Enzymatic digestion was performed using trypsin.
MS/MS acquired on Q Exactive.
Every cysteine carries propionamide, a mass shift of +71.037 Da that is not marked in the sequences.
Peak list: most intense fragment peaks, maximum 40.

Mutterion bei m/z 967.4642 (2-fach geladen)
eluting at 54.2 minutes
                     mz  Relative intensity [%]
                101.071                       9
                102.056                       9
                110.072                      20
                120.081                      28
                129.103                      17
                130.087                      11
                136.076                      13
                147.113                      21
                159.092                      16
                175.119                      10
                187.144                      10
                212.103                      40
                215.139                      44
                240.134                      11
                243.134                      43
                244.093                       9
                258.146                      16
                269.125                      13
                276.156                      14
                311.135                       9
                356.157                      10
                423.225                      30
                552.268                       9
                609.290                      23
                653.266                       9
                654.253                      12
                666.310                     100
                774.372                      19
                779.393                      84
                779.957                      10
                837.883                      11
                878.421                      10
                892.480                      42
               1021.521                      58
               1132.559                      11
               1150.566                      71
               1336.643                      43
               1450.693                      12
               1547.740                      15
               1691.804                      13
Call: IESGPNWEEILGGEFEK, probability 99%
Mods: none; Elemental formula: C87H128N20O30; Calculated mass: 1932.9105 Da; Explained intensity: 87%; Precursor neutral mass: 1932.914 Da; Residues whose order the peaks leave open: I1-E2, S3-G4
Assigned peaks: {"y6": 666.310, "y7": 779.393, "y10": 1150.566, "y9": 1021.521, "a2": 215.139, "b2": 243.134, "y11": 1336.643, "y8": 892.480, "int(PN)": 212.103, "y3": 423.225, "immonium F": 120.081, "y5": 609.290, "y1": 147.113, "y13++": 774.372, "y1-H2O": 129.103, "immonium W": 159.092, "y2-H2O": 258.146, "y13": 1547.740, "y2": 276.156, "y15": 1691.804, "int(GPN)": 269.125, "y12": 1450.693, "y1-NH3": 130.087, "y10-H2O": 1132.559, "y15-NH3++": 837.883, "int(SGPN)": 356.157, "y4": 552.268, "int(GGE)": 244.093, "immonium E": 102.056}